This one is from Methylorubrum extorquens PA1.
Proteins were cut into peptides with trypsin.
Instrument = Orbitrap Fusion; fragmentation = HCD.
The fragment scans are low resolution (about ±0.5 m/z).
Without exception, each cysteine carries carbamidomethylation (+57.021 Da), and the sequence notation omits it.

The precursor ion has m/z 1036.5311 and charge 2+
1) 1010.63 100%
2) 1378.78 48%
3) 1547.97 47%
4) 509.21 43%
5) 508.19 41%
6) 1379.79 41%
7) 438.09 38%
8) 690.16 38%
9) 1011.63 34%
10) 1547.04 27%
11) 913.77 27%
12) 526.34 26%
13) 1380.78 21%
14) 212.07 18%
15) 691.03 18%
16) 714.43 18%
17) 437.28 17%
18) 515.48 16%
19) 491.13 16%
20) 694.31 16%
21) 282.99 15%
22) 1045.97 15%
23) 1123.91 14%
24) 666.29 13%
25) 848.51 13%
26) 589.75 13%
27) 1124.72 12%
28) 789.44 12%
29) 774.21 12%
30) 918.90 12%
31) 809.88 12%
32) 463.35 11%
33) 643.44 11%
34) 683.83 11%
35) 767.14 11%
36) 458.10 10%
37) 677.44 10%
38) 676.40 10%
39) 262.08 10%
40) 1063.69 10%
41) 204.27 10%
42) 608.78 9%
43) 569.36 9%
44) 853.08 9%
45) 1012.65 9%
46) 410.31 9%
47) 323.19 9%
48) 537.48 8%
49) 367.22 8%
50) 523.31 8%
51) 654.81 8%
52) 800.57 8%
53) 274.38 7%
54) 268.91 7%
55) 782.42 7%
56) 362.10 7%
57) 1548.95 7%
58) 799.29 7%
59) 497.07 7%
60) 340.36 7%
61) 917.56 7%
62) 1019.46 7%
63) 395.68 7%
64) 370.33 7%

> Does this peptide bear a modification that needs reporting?
None to report.

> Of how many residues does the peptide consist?
23 residues.

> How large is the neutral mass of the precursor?
2071.048 Da, where the mass equals 2 times (m/z − 1.00728).

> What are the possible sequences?
EGGPNAPAPGTLPGAAAQGPVSR, probability 0.99

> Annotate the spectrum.
262.08 is y2, 515.48 is y5, 643.44 is y6, 714.43 is y7, 913.77 is y10, 1010.63 is y11, 1123.91 is y12, 1378.78 is y15, 690.16 is y15++, 1547.04 is y17, 809.88 is y18++, 526.34 is b6, 694.31 is b8, 848.51 is b10, 497.07 is y11-H2O++, 800.57 is y18-H2O++, 323.19 is b4-H2O, 437.28 is b5-H2O, 438.09 is b5-NH3, 508.19 is b6-H2O, 509.21 is b6-NH3, 676.40 is b8-H2O, 677.44 is b8-NH3, 666.29 is a8, 774.21 is y17++ or b9-NH3, 1011.63 is y11 isotope, 1124.72 is y12 isotope, 1379.79 is y15 isotope

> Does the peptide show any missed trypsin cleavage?
No missed sites.

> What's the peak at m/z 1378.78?
You are looking at y15 at m/z 1378.78, which corresponds to the last 15 residues (PGTLPGAAAQGPVSR), charge 1+.